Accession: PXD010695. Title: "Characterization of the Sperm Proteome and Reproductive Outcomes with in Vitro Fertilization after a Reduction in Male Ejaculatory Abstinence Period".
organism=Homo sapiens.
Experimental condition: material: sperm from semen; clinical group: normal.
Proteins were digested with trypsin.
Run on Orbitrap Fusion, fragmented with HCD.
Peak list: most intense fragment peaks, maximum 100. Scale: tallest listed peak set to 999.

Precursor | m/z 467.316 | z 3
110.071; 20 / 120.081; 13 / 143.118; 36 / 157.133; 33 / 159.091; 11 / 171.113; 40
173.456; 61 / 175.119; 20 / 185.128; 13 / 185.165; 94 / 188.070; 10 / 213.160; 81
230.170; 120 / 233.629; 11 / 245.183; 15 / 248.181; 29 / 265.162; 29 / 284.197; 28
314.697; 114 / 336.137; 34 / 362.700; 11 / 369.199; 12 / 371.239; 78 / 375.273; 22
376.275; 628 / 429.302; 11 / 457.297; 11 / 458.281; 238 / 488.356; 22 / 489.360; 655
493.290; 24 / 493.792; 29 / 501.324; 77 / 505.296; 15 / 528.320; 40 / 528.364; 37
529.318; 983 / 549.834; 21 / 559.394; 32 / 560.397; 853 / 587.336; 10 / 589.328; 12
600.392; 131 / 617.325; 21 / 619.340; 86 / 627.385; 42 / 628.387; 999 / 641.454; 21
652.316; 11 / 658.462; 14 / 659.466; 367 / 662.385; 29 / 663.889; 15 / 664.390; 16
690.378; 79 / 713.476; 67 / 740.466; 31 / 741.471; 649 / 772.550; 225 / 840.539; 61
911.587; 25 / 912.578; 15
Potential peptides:
1) [+229.1629]-LERLVALK[+229.1629], 90%
Elemental formula: C59[13C]8H120N14[15N]2O15; Calculated monoisotopic mass: 1398.9328 Da; Share of listed intensity explained: 43%; Cleavages seen: 5 of 7; Protein match: Reelin domain-containing protein 1 (REELD1, A0A1B0GV85); Measured neutral mass: 1398.926 Da; Order taken from the database: L1-R3
Assignments: 143.118 (int(VA-CO)), 157.133 (int(AL-CO)), 171.113 (int(VA)), 185.128 (int(AL)), 185.165 (int(LV-CO)), 213.160 (int(LV)), 230.170 (intact tag), 245.183 (y2++), 284.197 (int(LVA)), 376.275 (y1), 489.360 (y2), 560.397 (y3), 641.454 (y4-H2O), 659.466 (y4), 772.550 (y5), 911.587 (b6)